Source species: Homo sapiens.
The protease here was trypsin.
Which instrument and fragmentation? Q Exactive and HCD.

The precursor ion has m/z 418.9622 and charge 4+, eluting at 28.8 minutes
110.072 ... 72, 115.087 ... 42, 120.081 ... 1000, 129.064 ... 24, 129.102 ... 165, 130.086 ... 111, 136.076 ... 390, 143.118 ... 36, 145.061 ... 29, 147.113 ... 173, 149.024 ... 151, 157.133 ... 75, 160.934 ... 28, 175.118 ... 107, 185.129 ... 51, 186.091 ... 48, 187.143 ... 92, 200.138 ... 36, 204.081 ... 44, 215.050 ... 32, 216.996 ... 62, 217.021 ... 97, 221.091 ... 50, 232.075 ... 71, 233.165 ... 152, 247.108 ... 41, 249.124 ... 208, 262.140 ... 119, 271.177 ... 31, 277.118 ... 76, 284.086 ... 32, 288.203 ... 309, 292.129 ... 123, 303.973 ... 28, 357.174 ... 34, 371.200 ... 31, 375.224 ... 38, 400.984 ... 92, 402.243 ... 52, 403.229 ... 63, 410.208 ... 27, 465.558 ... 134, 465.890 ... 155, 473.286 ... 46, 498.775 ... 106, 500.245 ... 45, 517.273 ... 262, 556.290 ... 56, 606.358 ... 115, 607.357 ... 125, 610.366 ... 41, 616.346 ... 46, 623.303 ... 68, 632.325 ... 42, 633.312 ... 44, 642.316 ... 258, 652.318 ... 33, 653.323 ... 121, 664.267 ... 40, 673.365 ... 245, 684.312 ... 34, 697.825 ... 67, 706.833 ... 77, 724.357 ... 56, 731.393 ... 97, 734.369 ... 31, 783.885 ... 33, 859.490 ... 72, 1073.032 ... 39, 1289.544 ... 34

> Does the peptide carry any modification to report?
No reportable modification.

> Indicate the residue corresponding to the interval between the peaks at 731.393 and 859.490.
The gap comes to 128.097. The residue that fits is lysine (K), residue mass 128.095.

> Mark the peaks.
[(147.113, "y1 +K"), (262.140, "y2 +D"), (375.224, "y3 +L"), (632.325, "y5 +EQ"), (731.393, "y6 +V"), (859.490, "y7 +K"), (498.775, "y8++ +H"), (556.290, "y9++ +D"), (371.200, "y9+++"), (642.316, "y11++ +GD"), (706.833, "y12++ +E"), (129.102, "y1-H2O"), (130.086, "y1-NH3"), (633.312, "y11-H2O++"), (697.825, "b12-NH3++"), (233.165, "a2"), (110.072, "imm. H"), (120.081, "imm. F")]

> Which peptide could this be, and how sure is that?
LFEGDDHKVEQLDK
How sure: 0.99

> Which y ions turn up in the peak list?
y1, y2, y3, y5, y6, y7, y8, y9, y11 and y12.